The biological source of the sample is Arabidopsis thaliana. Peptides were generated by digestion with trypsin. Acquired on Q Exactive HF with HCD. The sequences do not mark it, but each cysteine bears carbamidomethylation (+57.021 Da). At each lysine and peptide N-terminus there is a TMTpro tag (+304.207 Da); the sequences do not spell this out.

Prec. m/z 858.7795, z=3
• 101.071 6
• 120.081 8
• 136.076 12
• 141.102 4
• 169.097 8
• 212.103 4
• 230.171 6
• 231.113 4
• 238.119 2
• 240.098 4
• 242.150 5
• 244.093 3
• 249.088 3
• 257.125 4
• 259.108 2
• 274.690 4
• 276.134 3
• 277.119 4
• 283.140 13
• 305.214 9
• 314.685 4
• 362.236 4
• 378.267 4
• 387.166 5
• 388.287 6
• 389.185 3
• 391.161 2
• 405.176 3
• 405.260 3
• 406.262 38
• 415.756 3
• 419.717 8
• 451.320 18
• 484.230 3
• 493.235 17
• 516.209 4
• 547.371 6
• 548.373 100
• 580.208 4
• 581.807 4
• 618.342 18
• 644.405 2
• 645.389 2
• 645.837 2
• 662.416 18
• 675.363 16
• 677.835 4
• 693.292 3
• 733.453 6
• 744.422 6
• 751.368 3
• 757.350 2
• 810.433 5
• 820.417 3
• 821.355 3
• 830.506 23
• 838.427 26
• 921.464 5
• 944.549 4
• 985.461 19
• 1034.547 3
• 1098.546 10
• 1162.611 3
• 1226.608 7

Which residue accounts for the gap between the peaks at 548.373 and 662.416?
The residue matching the gap of 114.043 is asparagine (N), residue mass 114.043.

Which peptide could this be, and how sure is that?
TPN[Deamidated]GYM[Oxidation]LQQFENPANPK, confident, 98%

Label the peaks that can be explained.
101.071 Q immonium, 120.081 F immonium, 136.076 Y immonium, 141.102 int(PA-CO), 169.097 int(PA), 212.103 int(NP), 242.150 int(LQ), 244.093 int(EN), 257.125 int(QQ), 259.108 int(FE-H2O), 274.690 y2^2, 276.134 int(QF), 277.119 int(FE), 283.140 int(NPA), 305.214 whole tag, 378.267 a1, 387.166 int(QFE-H2O), 389.185 int(M[Oxidation]LQ), 391.161 int(FEN), 405.176 int(QFE), 406.262 b1, 415.756 y5^2, 451.320 y1, 548.373 y2, 580.208 int(PN[Deamidated]GYM[Oxidation]), 618.342 b3, 644.405 y3-H2O, 645.389 y3-NH3, 662.416 y3, 675.363 b4, 693.292 int(PN[Deamidated]GYM[Oxidation]L), 733.453 y4, 810.433 a5, 820.417 b5-H2O, 830.506 y5, 838.427 b5, 921.464 b6-CH4SO, 944.549 y6, 985.461 b6, 1034.547 b7-CH4SO, 1098.546 b7, 1162.611 b8-CH4SO, 1226.608 b8

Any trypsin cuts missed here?
It has none.